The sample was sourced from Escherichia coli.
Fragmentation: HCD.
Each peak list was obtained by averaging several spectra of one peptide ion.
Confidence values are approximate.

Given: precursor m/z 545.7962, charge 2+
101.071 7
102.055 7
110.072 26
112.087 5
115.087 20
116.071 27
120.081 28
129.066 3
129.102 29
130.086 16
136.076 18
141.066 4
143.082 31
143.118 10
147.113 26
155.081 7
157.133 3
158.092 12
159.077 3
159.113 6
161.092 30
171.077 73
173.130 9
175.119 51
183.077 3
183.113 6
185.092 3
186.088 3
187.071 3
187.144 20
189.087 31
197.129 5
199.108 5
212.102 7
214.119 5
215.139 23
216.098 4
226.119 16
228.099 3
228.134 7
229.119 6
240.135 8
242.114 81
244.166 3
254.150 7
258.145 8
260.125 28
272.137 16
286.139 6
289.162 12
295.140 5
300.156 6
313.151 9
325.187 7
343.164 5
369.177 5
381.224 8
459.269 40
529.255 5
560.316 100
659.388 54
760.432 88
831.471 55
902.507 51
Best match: STAATVTGINR (confidence 0.99)
Formula: C44H79N15O17 | Calculated mass: 1089.5778 Da | Intensity explained: 68% | Backbone bonds with an ion: 8 of 10
Fragment ions:
* 112.087 = imm(R-NH3)
* 115.087 = AA-CO internal
* 141.066 = TG-H2O internal
* 143.082 = AA internal
* 158.092 = y1-NH3+
* 159.077 = TG internal
* 161.092 = a2+
* 171.077 = b2-H2O+
* 175.119 = y1+
* 189.087 = b2+
* 228.134 = IN internal
* 240.135 = VTG-H2O internal
* 242.114 = b3-H2O+
* 258.145 = VTG internal
* 260.125 = b3+
* 272.137 = y2-NH3+
* 289.162 = y2+
* 313.151 = b4-H2O+
* 459.269 = y4+
* 560.316 = y5+
* 659.388 = y6+
* 760.432 = y7+
* 831.471 = y8+
* 902.507 = y9+